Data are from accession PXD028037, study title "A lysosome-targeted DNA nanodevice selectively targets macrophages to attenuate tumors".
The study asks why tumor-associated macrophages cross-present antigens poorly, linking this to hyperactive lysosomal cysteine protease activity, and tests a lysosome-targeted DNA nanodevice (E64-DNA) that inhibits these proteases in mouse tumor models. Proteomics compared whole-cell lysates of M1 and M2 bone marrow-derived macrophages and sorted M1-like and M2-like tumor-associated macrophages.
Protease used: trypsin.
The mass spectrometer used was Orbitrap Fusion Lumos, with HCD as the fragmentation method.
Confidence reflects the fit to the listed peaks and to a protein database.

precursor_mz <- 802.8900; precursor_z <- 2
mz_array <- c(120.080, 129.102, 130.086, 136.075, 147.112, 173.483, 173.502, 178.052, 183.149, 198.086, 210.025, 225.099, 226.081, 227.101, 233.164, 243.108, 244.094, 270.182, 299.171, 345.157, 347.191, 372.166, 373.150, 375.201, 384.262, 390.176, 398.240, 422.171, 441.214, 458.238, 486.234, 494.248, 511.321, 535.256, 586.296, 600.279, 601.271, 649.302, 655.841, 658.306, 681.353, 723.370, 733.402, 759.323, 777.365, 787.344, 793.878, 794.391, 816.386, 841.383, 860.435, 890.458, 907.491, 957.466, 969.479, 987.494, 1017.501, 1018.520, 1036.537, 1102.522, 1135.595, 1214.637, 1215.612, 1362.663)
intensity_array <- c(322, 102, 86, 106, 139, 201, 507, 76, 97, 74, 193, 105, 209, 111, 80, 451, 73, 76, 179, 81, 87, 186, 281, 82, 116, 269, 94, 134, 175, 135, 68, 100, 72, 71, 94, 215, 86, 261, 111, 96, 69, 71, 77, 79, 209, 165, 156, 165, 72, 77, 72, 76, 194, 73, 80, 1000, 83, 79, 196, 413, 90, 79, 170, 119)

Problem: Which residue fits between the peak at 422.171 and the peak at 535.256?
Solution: The two peaks differ by 113.085; this matches leucine or isoleucine (L/I), residue mass 113.084.

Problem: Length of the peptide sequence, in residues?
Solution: 13 residues in total.

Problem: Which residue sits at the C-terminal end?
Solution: The residue is lysine (K).

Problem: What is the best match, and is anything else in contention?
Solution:
* QNFIDPLQNLC(cam)DK (very high)

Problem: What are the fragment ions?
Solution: 120.080 -> F immonium, 129.102 -> y1-H2O, 130.086 -> y1-NH3, 147.112 -> y1, 225.099 -> b2-H2O, 226.081 -> b2-NH3, 243.108 -> b2, 372.166 -> b3-H2O, 373.150 -> b3-NH3, 375.201 -> internal NFI, 390.176 -> b3, 422.171 -> y3, 486.234 -> b4-NH3, 494.248 -> y8²⁺, 535.256 -> y4, 600.279 -> b5-H2O, 601.271 -> b5-NH3, 649.302 -> y5, 777.365 -> y6, 793.878 -> p-H2O²⁺, 794.391 -> p-NH3²⁺, 969.479 -> y8-H2O, 987.494 -> y8, 1102.522 -> y9, 1215.612 -> y10, 1362.663 -> y11